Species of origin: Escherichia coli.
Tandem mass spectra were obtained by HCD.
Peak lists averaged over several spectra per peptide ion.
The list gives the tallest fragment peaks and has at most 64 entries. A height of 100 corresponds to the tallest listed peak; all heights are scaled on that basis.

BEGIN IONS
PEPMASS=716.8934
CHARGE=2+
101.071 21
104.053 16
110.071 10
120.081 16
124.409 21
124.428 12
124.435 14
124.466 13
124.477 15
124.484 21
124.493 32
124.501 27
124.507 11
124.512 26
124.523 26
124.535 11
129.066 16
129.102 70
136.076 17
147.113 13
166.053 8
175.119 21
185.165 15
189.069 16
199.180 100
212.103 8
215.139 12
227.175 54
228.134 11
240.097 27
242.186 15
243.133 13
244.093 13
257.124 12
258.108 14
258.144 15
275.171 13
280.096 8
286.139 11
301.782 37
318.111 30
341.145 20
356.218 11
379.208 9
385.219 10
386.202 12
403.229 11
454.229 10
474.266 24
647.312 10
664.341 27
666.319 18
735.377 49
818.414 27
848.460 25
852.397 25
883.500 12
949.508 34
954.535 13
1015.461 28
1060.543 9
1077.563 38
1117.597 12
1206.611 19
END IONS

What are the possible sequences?
1. LLEQTLAW(kyn)AQQK (99%)

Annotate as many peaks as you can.
147.113 y1; 275.171 y2; 403.229 y3; 474.266 y4; 664.341 y5; 735.377 y6; 848.460 y7; 949.508 y8; 1077.563 y9; 1206.611 y10; 227.175 b2; 356.218 b3; 129.102 y1-H2O; 258.144 y2-NH3; 385.219 y3-H2O; 386.202 y3-NH3; 647.312 y5-NH3; 1060.543 y9-NH3; 199.180 a2; 101.071 imm Q

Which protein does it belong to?
Bifunctional protein TrpGD (trpGD, P00904), residues 182 to 193.